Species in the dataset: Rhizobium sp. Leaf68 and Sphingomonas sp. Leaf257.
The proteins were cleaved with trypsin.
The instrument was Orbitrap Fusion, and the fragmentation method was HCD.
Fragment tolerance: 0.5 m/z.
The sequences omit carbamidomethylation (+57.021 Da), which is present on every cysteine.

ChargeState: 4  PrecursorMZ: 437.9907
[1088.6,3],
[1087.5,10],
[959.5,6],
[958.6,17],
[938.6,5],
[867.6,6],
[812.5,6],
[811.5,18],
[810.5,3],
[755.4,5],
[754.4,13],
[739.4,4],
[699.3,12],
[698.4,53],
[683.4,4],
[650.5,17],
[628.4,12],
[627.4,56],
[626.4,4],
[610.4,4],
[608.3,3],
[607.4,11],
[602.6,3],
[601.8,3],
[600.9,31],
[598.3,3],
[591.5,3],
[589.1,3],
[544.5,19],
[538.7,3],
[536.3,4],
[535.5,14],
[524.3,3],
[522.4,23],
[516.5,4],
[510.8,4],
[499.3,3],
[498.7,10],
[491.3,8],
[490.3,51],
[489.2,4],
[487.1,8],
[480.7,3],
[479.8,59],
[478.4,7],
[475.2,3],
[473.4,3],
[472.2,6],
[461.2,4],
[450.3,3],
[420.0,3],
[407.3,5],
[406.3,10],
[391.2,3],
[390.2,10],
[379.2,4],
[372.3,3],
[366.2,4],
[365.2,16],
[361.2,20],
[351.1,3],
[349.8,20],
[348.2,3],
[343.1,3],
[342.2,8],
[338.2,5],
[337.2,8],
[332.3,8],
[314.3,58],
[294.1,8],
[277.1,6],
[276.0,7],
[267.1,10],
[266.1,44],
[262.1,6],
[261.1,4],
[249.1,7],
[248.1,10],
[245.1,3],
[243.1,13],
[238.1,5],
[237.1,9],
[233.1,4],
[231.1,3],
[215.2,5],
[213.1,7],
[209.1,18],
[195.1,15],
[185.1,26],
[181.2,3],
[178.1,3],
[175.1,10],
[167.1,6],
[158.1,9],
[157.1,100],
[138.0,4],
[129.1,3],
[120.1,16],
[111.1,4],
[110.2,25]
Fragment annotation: 175.1: y1 +R | 262.1: y2 +S | 361.2: y3 +V | 490.3: y4 +E | 627.4: y5 +H | 314.3: y5^2+ | 698.4: y6 +A | 349.8: y6^2+ | 811.5: y7 +L | 406.3: y7^2+ | 958.6: y8 +F | 479.8: y8^2+ | 1087.5: y9 +E | 544.5: y9^2+ | 600.9: y10^2+ +I | 650.5: y11^2+ +V | 498.7: y13^3+ +GH | 522.4: y14^3+ +A | 185.1: b2 +AI | 450.3: b5 +AGH | 938.6: b9 | 245.1: y2-NH3 | 472.2: y4-H2O | 610.4: y5-NH3 | 535.5: y9-H2O^2+ | 167.1: b2-H2O | 157.1: y1-H2O or a2 | 110.2: immonium H | 120.1: immonium F | 491.3: y4 iso1 | 628.4: y5 iso1 | 699.3: y6 iso1 | 812.5: y7 iso1 | 959.5: y8 iso1 | 1088.6: y9 iso1
Potential peptides:
#1 AIAGHVIEFLAHEVSR (99%)
Modifications: none
Molecular formula: C79H125N23O22
Error: -1.9 ppm
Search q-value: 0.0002
Protein: Acetyl-CoA hydrolase (HKX05_14720, A0A147I9T6)
Precursor neutral mass: 1747.934 Da